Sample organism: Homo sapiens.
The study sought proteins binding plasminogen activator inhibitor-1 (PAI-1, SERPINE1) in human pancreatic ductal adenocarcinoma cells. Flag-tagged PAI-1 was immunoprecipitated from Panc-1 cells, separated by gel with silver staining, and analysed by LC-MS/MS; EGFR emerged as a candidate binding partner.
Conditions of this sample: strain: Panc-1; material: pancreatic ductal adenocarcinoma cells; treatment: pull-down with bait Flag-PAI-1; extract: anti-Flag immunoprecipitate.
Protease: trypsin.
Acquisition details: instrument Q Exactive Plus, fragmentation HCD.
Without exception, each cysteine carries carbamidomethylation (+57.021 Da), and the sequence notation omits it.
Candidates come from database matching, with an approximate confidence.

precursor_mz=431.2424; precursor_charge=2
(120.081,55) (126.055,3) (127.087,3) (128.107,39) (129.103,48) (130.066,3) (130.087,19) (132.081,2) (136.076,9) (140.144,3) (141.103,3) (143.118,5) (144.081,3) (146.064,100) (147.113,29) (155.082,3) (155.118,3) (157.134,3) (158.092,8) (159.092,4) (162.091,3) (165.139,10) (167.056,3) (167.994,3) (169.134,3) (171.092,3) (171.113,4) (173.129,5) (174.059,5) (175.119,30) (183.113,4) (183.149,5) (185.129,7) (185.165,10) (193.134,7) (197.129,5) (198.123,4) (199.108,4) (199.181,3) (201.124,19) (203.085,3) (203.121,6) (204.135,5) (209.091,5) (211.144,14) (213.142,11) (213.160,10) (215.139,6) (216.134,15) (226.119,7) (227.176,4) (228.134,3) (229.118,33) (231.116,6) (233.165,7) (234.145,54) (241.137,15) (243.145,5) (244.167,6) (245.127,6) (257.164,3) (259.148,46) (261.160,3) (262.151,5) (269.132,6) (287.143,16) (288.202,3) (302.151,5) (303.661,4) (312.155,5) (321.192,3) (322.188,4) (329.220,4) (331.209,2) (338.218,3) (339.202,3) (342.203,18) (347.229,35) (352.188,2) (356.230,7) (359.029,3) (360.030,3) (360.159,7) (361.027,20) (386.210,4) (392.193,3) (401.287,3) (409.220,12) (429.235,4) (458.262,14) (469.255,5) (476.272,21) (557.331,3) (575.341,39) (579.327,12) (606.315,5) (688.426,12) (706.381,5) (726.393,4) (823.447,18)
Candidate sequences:
- [Delta:H(2)C(2)]-M[Oxidation]LVELSK, fairly confident
Calculated monoisotopic mass: 860.4677 Da; Matched intensity: 46%; Bond coverage: 6 of 6; From protein: T-complex protein 1 subunit delta (CCT4, P50991); Species: Homo sapiens; Residues whose order the peaks leave open: none
Matched peaks: 147.113 y1, 234.145 y2, 347.229 y3, 476.272 y4, 575.341 y5, 688.426 y6, 174.059 b1, 287.143 b2, 386.210 b3, 129.103 y1-18, 130.087 y1-17, 216.134 y2-18, 329.220 y3-18, 458.262 y4-18, 557.331 y5-18, 269.132 b2-18, 146.064 a1, 259.148 a2, 342.203 int LVE, 429.235 int VELS